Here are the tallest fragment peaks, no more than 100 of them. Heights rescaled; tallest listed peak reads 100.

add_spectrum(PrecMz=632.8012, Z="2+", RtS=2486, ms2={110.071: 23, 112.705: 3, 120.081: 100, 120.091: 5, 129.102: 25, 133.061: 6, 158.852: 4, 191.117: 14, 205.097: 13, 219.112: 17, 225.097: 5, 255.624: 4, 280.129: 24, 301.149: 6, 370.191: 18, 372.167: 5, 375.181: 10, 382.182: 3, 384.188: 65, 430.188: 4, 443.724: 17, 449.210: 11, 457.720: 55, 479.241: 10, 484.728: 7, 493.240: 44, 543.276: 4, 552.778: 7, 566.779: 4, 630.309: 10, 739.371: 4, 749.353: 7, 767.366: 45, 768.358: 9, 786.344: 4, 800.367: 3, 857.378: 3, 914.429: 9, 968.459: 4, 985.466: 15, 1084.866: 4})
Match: KGDEISHFAFGG - 99%
Modifications: none; Calculated mass: 1263.5884 Da; Intensity explained: 80%; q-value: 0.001; Protein's organism: Aspergillus brasiliensis; Termini: one end was not made by the enzyme
Fragment annotation: imm H 110.071; imm F 120.081; y2 133.061; int(FA-CO) 191.117; int(FG) 205.097; int(FA) 219.112; int(SH) 225.097; y3 280.129; b3 301.149; int(SHF) 372.167; b7-H2O++ 375.181; b7++ 384.188; b4 430.188; b8-NH3++ 449.210; b8++ 457.720; b9-NH3++ 484.728; b9++ 493.240; b5 543.276; b10++ 566.779; b6 630.309; a7 739.371; b7-H2O 749.353; b7 767.366; b8 914.429; b9 985.466

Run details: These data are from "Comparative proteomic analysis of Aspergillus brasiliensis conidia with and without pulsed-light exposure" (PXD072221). Source organism: Aspergillus brasiliensis CBS 101740. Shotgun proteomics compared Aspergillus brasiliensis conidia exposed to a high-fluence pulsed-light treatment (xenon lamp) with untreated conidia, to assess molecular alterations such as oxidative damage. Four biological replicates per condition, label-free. Protein digestion was performed with trypsin. The peptides were measured on Q Exactive HF.